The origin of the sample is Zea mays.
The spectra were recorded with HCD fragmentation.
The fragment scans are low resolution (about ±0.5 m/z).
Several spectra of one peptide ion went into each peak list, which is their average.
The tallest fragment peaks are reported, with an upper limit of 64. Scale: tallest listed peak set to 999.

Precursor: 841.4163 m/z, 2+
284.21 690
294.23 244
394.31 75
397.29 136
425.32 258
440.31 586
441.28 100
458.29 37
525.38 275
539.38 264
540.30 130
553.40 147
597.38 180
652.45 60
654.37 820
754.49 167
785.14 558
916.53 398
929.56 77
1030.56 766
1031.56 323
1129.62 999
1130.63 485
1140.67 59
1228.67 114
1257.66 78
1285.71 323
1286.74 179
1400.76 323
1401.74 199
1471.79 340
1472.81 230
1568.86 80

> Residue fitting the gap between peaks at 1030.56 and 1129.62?
The two peaks differ by 99.06; this matches valine (V), residue mass 99.07.

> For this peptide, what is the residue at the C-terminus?
K, that is, lysine.

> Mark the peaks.
y_2 (294.23); y_3 (425.32); y_4 (540.30); y_5 (597.38); y_6 (654.37); y_8 (916.53); y_9 (1030.56); y_10 (1129.62); y_11 (1228.67); y_12 (1285.71); y_13 (1400.76); y_14 (1471.79); y_15 (1568.86); y_15 2+ (785.14); b_4 (397.29); b_6 (553.40); b_7 (652.45); b_9 (929.56); b_13 (1257.66); a_6 (525.38); y_9 isotope (1031.56); y_10 isotope (1130.63); y_12 isotope (1286.74); y_13 isotope (1401.74); y_14 isotope (1472.81)

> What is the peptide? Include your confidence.
IPADGVVNYVGGDMFK
Certainty: 99%

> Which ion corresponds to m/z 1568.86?
Peak at m/z 1568.86, assigned y_15: the last 15 residues (PADGVVNYVGGDMFK), charge 1+.

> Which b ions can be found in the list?
b4, b6, b7, b9 and b13.

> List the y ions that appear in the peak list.
y2, y3, y4, y5, y6, y8, y9, y10, y11, y12, y13, y14 and y15.